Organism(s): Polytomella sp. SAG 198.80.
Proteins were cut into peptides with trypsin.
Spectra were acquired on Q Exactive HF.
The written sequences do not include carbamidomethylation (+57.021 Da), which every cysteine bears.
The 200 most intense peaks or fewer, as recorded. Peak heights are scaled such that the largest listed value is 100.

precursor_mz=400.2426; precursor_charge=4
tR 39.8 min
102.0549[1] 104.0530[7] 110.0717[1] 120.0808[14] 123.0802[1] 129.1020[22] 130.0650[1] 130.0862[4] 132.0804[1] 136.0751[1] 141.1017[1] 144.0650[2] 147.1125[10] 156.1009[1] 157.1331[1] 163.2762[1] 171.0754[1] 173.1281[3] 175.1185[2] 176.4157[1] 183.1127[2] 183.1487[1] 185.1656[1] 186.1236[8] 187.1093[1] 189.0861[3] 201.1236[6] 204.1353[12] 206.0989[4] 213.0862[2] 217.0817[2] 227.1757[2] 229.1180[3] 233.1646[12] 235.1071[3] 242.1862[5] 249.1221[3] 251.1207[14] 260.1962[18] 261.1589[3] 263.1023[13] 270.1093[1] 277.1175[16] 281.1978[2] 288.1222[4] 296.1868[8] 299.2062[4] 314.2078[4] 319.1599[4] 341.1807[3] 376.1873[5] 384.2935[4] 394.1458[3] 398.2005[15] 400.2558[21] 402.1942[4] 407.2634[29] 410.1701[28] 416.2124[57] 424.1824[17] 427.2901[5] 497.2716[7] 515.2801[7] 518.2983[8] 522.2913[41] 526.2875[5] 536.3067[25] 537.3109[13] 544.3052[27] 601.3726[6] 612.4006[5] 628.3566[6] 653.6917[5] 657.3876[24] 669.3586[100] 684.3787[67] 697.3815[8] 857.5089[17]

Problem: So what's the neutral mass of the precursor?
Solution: It comes to 1596.941 Da, via (m/z − 1.00728) × 4.

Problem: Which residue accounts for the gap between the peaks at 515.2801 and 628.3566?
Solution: The gap amounts to 113.0765; the matching residue is leucine or isoleucine (L/I) at residue mass 113.0841.

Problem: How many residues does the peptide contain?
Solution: Its length is 15 residues.

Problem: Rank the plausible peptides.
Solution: IDTGKLLSLLKPDGK - almost certain, 99%

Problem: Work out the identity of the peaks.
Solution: 129.10 (y1-H2O+) | 130.09 (y1-NH3+) | 147.11 (y1+) | 186.12 (y2-H2O+) | 187.11 (y2-NH3+) | 201.12 (a2+) | 204.14 (y2+) | 229.12 (b2+) | 270.11 (int PDG) | 299.21 (int GKL) | 314.21 (int LLS) | 319.16 (y3+) | 341.18 (int KPD) | 398.20 (y4-H2O+) | 400.26 (int TGKL) | 402.19 (int DTGK) | 416.21 (y4+) | 427.29 (int LLSL) | 497.27 (b5-H2O+) | 515.28 (b5+) | 526.29 (y5-H2O+) | 544.31 (y5+) | 628.36 (b6+) | 657.39 (y6+) | 857.51 (y8+)

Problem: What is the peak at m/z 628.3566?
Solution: That peak, m/z 628.3566, is b6+: the first 6 residues (IDTGKL), charge 1+.